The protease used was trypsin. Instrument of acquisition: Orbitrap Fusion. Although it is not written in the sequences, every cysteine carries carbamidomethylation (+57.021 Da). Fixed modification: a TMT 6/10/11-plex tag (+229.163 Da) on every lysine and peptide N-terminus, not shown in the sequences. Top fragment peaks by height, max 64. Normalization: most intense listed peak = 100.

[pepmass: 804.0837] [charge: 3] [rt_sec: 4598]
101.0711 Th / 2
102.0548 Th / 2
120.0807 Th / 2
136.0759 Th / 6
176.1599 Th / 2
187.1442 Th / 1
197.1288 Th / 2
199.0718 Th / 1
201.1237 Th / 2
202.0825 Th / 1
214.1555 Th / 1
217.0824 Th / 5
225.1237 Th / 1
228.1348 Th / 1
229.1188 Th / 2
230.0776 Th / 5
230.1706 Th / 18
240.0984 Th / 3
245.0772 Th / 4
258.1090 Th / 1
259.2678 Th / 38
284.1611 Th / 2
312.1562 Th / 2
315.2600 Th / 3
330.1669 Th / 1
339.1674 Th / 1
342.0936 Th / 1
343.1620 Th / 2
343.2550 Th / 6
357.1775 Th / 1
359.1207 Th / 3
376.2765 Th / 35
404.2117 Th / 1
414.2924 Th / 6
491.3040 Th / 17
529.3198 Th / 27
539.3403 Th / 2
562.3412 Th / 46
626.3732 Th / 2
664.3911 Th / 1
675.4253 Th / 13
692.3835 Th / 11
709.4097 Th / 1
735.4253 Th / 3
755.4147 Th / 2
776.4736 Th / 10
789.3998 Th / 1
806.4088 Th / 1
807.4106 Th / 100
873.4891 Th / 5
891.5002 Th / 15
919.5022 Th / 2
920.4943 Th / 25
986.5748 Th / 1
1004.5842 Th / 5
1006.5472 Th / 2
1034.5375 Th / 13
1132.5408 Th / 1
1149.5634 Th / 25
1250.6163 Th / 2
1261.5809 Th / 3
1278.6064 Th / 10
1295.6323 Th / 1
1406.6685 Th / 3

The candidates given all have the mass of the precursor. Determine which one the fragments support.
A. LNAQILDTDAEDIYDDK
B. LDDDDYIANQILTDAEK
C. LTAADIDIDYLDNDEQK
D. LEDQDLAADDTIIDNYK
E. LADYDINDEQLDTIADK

(E)
Matched b and y ions by option: 3 for A, 2 for B, 2 for C, 3 for D and 17 for E.

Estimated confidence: 0.99
Fragment ions: [(101.0711, "imm(Q)"), (102.0548, "imm(E)"), (136.0759, "imm(Y)"), (199.0718, "internal DT-H2O"), (201.1237, "internal DI-CO"), (202.0825, "internal ND-CO"), (217.0824, "internal DT"), (228.1348, "internal IN"), (229.1188, "internal DI"), (230.0776, "internal ND"), (230.1706, "tag ion"), (240.0984, "internal EQ-H2O"), (245.0772, "internal DE"), (258.1090, "internal EQ"), (312.1562, "internal LDT-H2O"), (315.2600, "a1"), (330.1669, "internal LDT"), (343.1620, "internal DIN"), (343.2550, "b1"), (357.1775, "internal QLD"), (359.1207, "internal NDE"), (376.2765, "y1"), (414.2924, "b2"), (491.3040, "y2"), (529.3198, "b3"), (562.3412, "y3"), (664.3911, "a4"), (675.4253, "y4"), (692.3835, "b4"), (776.4736, "y5"), (789.3998, "b5-H2O"), (807.4106, "b5"), (873.4891, "y6-H2O"), (891.5002, "y6"), (920.4943, "b6"), (986.5748, "y7-H2O"), (1004.5842, "y7"), (1006.5472, "a7"), (1034.5375, "b7"), (1132.5408, "b8-NH3"), (1149.5634, "b8"), (1250.6163, "a9"), (1261.5809, "b9-NH3"), (1278.6064, "b9"), (1406.6685, "b10")]